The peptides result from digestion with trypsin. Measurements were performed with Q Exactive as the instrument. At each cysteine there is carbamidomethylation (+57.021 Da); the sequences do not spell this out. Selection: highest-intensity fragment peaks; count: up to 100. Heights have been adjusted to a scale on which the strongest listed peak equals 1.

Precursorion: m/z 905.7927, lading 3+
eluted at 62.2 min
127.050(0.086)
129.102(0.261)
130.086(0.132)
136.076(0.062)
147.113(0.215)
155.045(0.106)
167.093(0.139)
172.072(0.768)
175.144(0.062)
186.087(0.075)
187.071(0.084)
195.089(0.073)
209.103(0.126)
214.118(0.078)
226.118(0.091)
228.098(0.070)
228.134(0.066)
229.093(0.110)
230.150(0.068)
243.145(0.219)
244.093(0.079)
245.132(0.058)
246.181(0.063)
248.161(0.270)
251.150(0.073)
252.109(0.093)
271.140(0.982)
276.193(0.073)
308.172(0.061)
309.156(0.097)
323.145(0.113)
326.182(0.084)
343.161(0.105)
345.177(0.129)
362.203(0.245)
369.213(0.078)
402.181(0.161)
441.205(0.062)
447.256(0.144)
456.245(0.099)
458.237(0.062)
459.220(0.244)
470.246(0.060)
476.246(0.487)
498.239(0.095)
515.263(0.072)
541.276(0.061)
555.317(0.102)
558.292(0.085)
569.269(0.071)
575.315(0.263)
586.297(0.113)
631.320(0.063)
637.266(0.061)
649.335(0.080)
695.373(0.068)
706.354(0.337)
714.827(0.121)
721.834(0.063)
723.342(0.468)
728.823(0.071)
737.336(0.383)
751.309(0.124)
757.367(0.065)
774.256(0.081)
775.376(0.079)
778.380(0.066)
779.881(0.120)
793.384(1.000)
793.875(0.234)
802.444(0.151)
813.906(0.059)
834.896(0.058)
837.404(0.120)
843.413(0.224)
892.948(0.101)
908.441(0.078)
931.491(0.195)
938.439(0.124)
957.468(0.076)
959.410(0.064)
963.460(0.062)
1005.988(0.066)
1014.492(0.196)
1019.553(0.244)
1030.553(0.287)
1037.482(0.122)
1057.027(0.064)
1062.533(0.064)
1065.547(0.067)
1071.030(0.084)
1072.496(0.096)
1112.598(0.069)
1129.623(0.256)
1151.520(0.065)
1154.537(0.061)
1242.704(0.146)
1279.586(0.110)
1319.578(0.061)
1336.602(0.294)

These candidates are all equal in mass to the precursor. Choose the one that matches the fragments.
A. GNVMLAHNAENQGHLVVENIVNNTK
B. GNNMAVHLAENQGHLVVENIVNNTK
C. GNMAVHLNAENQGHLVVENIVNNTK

GNVMLAHNAENQGHLVVENIVNNTK, listed as A. b and y ions with a match: 29 for A, 24 for B and 24 for C.

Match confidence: 99%
Matched peaks:
| m/z | ion |
|---|---|
| 129.102 | y1-H2O |
| 130.086 | y1-NH3 |
| 147.113 | y1 |
| 155.045 | b2-NH3 |
| 167.093 | internal GH-CO |
| 172.072 | b2 |
| 186.087 | internal NA |
| 195.089 | internal GH |
| 209.103 | internal AH |
| 214.118 | internal NV |
| 228.134 | internal NI |
| 229.093 | internal NN |
| 230.150 | y2-H2O |
| 243.145 | a3 |
| 244.093 | internal EN |
| 245.132 | internal ML |
| 248.161 | y2 |
| 251.150 | internal HL |
| 252.109 | internal HN |
| 271.140 | b3 |
| 308.172 | internal GHL |
| 323.145 | internal AHN |
| 343.161 | internal VEN |
| 345.177 | y3-NH3 |
| 362.203 | y3 |
| 402.181 | b4 |
| 456.245 | internal VENI |
| 458.237 | y4-H2O |
| 459.220 | y4-NH3 |
| 476.246 | y4 |
| 498.239 | b5-NH3 |
| 515.263 | b5 |
| 558.292 | y5-NH3 |
| 569.269 | b6-NH3 |
| 575.315 | y5 |
| 586.297 | b6 |
| 728.823 | b14-NH3 2+ |
| 737.336 | b14 2+ |
| 793.875 | b15 2+ |
| 802.444 | y7 |
| 834.896 | b16-NH3 2+ |
| 837.404 | b8 |
| 843.413 | b16 2+ |
| 892.948 | b17 2+ |
| 908.441 | b9 |
| 931.491 | y8 |
| 957.468 | b18 2+ |
| 1014.492 | b19 2+ |
| 1030.553 | y9 |
| 1037.482 | b10 |
| 1057.027 | y19-NH3 2+ |
| 1065.547 | y19 2+ |
| 1071.030 | b20 2+ |
| 1112.598 | y10-NH3 |
| 1129.623 | y10 |
| 1151.520 | b11 |
| 1242.704 | y11 |
| 1279.586 | b12 |
| 1319.578 | b13-NH3 |
| 1336.602 | b13 |